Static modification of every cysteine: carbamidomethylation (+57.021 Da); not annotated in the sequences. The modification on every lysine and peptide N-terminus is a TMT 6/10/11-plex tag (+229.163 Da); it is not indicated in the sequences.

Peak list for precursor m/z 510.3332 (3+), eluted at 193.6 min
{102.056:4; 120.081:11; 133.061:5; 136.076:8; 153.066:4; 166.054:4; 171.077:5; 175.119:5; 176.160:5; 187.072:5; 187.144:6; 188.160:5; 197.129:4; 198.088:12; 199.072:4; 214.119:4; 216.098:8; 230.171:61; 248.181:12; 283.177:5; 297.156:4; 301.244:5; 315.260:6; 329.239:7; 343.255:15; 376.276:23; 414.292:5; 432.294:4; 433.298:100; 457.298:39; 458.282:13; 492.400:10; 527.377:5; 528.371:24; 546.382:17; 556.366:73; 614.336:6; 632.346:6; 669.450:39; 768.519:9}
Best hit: LNVLVNTLGK (very high)
Calculated mass: 1527.9754 Da | Intensity explained: 73% | Cleavages seen: 8 of 9 | Order not shown by the fragments: N6-T7
Peak annotations: 376.276 [y1], 433.298 [y2], 546.382 [y3], 343.255 [b1], 457.298 [b2], 556.366 [b3], 669.450 [b4], 768.519 [b5], 315.260 [a1], 528.371 [a3], 198.088 [int NT-H2O], 214.119 [int NV], 216.098 [int NT], 230.171 [tag ion]

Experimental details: Proteins were digested with trypsin. Instrument and fragmentation method: Q Exactive HF, HCD.